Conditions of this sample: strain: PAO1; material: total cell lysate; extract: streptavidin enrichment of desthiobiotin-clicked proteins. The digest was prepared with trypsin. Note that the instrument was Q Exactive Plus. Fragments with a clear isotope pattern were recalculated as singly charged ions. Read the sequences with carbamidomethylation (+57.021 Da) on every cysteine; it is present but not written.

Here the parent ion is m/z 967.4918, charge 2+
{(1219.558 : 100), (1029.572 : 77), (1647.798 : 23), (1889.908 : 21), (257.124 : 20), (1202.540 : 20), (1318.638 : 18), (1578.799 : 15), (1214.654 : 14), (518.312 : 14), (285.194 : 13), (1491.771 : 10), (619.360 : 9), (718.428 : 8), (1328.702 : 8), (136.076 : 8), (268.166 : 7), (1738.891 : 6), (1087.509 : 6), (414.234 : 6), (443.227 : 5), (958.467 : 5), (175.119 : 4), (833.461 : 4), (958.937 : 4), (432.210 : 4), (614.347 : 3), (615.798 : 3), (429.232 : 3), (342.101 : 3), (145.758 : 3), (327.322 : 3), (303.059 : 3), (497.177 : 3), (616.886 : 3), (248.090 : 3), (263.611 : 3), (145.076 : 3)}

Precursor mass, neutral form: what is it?
Taking the proton mass 1.00728 off the m/z and then multiplying by 2 gives 1932.969 Da.

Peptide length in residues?
Number of residues: 18.

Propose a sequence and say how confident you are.
GAQVSYNGQPVDVTPFVR
Confidence in the match: 99%
Lower-ranked matches: none found

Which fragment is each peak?
- y1 +R, 175.119
- y4 +PFV, 518.312
- y5 +T, 619.360
- y6 +V, 718.428
- y7 +D, 833.461
- y9 +PV, 1029.572
- y11 +GQ, 1214.654
- y12 +N, 1328.702
- y13 +Y, 1491.771
- y14 +S, 1578.799
- b3 +GAQ, 257.124
- b5 +VS, 443.227
- imm Y, 136.076

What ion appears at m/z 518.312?
Peak at m/z 518.312, assigned y4: the last 4 residues (PFVR), charge 1+.

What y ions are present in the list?
y1, y4, y5, y6, y7, y9, y11, y12, y13 and y14.